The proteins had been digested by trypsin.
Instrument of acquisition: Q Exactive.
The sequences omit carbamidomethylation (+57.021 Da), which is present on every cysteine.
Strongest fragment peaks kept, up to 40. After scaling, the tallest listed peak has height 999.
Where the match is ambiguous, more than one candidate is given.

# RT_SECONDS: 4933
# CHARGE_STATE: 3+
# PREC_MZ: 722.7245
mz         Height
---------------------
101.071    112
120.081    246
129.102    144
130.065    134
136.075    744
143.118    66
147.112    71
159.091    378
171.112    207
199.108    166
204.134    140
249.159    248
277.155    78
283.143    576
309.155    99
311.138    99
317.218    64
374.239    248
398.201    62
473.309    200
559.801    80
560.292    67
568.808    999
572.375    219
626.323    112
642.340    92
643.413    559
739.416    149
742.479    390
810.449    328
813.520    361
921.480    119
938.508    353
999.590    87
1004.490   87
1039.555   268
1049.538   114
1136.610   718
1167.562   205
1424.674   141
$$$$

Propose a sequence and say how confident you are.
LYQNIDKEYWAVAVVGLGK
Confidence: 99%

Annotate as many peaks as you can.
147.112 is y1+ +K; 204.134 is y2+ +G; 317.218 is y3+ +L; 374.239 is y4+ +G; 473.309 is y5+ +V; 572.375 is y6+ +V; 643.413 is y7+ +A; 742.479 is y8+ +V; 813.520 is y9+ +A; 999.590 is y10+ +W; 277.155 is b2+ +LY; 1167.562 is b9+; 1424.674 is b11+ +WA; 129.102 is y1-H2O+; 249.159 is a2+; 143.118 is internal AV-CO; 171.112 is internal AV; 101.071 is imm Q; 136.075 is imm Y; 159.091 is imm W

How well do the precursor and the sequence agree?
The m/z calculates to 722.7246, so the error is -0.2 ppm.